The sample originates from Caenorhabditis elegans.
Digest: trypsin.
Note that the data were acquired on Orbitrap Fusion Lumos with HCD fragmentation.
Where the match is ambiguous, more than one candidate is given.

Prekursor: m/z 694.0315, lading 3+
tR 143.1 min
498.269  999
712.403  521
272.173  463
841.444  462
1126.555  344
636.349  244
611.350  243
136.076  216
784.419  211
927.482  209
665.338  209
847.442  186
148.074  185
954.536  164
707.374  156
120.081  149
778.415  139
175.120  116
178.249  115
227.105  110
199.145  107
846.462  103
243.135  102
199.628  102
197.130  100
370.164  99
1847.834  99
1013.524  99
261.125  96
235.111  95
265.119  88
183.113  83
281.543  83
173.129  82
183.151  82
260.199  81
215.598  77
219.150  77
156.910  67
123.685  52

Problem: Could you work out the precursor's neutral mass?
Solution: 2079.073 Da, where the mass equals 3 times (m/z − 1.00728).

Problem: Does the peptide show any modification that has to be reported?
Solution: No reportable modification.

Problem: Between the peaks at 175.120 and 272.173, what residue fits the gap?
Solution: Spacing 97.053 -> proline (P), residue mass 97.053.

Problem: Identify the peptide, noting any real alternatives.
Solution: IPYYVAASFNLETLPEPR
Probability: 99%

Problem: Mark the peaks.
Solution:
120.081 immonium F
136.076 immonium Y
175.120 y1
183.151 a2
227.105 internal PE
243.135 internal LE
261.125 internal PY
272.173 y2
498.269 y4
611.350 y5
636.349 b5
707.374 b6
712.403 y6
778.415 b7
841.444 y7
847.442 b8-H2O
954.536 y8
1126.555 b10

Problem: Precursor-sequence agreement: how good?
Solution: Theory gives m/z 694.0298; the error is then +2.4 ppm.

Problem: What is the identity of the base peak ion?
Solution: Peak at m/z 498.269, assigned y4: the last 4 residues (PEPR), charge 1+.

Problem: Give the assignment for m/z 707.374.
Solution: At m/z 707.374: b6, corresponding to the first 6 residues (IPYYVA), charge 1+.

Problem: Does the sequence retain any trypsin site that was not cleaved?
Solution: Missed cleavages: none.